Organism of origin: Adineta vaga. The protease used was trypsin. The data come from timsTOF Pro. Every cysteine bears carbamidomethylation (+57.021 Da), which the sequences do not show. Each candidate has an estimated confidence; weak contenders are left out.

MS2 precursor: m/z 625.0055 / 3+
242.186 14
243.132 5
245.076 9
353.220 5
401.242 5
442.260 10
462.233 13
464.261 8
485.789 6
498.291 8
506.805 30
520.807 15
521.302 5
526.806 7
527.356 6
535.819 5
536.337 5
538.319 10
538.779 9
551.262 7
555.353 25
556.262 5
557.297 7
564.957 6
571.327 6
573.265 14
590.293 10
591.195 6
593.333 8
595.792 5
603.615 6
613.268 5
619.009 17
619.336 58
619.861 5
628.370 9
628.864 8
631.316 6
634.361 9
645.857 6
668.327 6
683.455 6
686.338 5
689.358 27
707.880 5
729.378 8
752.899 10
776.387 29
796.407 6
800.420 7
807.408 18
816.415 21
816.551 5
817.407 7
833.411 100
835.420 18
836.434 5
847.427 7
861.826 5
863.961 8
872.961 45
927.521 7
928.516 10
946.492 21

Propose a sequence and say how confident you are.
KLEALKDELGSVQNSNK, 99%

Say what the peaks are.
{"y4": 462.233, "y5 +Q": 590.293, "y6 +V": 689.358, "y7 +S": 776.387, "y8 +G": 833.411, "y9 +L": 946.492, "y11++ +DE": 595.792, "y15++": 816.415, "y16++ +L": 872.961, "b2 +KL": 242.186, "b4 +EA": 442.260, "b5 +L": 555.353, "b6 +K": 683.455, "b8 +DE": 927.521, "b8++": 464.261, "b9++ +L": 520.807, "b16++": 863.961, "y5-NH3": 573.265, "y15-H2O++": 807.408, "b3-H2O": 353.220, "b5-NH3": 538.319, "a5": 527.356, "p-H2O+++": 619.009, "p-NH3+++": 619.336, "internal-DE": 245.076}

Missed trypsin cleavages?
2 skipped, after K1 and K6.

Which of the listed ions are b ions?
b2, b4, b5, b6, b8, b9 and b16.

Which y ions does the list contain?
y4, y5, y6, y7, y8, y9, y11, y15 and y16.